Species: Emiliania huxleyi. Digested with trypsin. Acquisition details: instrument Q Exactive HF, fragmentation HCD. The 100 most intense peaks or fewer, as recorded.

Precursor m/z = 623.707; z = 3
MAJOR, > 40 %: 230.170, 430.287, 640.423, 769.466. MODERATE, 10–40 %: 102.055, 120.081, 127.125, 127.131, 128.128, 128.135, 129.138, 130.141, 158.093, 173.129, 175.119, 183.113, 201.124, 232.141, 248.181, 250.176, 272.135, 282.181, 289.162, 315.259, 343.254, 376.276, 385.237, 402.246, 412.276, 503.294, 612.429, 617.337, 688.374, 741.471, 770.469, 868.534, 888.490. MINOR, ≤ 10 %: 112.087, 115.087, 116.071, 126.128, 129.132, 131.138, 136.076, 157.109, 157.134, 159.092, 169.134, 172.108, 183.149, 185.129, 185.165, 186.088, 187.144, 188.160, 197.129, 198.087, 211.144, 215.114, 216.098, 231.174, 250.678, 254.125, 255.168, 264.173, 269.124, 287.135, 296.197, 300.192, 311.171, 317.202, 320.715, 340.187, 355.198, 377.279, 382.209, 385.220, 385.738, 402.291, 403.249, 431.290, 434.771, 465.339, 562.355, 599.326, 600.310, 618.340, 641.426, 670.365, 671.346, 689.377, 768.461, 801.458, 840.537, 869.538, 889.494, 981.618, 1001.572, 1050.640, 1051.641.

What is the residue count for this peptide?
Its length is 16 residues.

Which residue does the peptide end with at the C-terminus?
Arginine (R).

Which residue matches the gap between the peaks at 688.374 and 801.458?
Measured gap 113.084 versus residue mass 113.084: a match to leucine or isoleucine (L/I).

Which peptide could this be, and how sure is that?
[TMT6plex]-LSPLEVISLANTIGGR
How sure: almost certain, 99%

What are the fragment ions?
- 175.12: y1
- 232.14: y2
- 289.16: y3
- 402.25: y4
- 503.29: y5
- 617.34: y6
- 688.37: y7
- 801.46: y8
- 888.49: y9
- 1001.57: y10
- 343.25: b1
- 430.29: b2
- 640.42: b4
- 769.47: b5
- 868.53: b6
- 981.62: b7
- 157.11: y1-H2O
- 158.09: y1-NH3
- 215.11: y2-NH3
- 272.14: y3-NH3
- 385.22: y4-NH3
- 599.33: y6-H2O
- 600.31: y6-NH3
- 670.37: y7-H2O
- 671.35: y7-NH3
- 412.28: b2-H2O
- 1050.64: b8-H2O
- 315.26: a1
- 402.29: a2
- 612.43: a4
- 741.47: a5
- 840.54: a6
- 157.13: internal LA-CO
- 173.13: internal IS-CO
- 183.11: internal IS-H2O
- 183.15: internal PL-CO
- 185.13: internal LA
- 186.09: internal AN
- 198.09: internal NT-H2O
- 201.12: internal IS
- 211.14: internal PL
- 216.10: internal NT
- 269.12: internal ANT-H2O
- 282.18: internal VIS-H2O
- 287.14: internal ANT
- 300.19: internal VIS
- 340.19: internal PLE
- 102.06: imm(E)
- 112.09: imm(R-NH3)
- 230.17: cleaved tag
- 126.13: reporter
- 127.13: reporter
- 127.13: reporter
- 128.13: reporter
- 128.14: reporter
- 129.13: reporter
- 129.14: reporter
- 130.14: reporter
- 131.14: reporter
- 231.17: cleaved tag isotope
- 403.25: y4 isotope
- 431.29: b2 isotope
- 618.34: y6 isotope
- 641.43: b4 isotope
- 689.38: y7 isotope
- 770.47: b5 isotope
- 869.54: b6 isotope
- 889.49: y9 isotope
- 1051.64: b8-H2O isotope

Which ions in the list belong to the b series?
b1, b2, b4, b5, b6 and b7.

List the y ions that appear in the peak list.
y1, y2, y3, y4, y5, y6, y7, y8, y9 and y10.

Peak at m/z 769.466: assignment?
The peak at m/z 769.466 comes from b5, that is, the first 5 residues (LSPLE), charge 1+.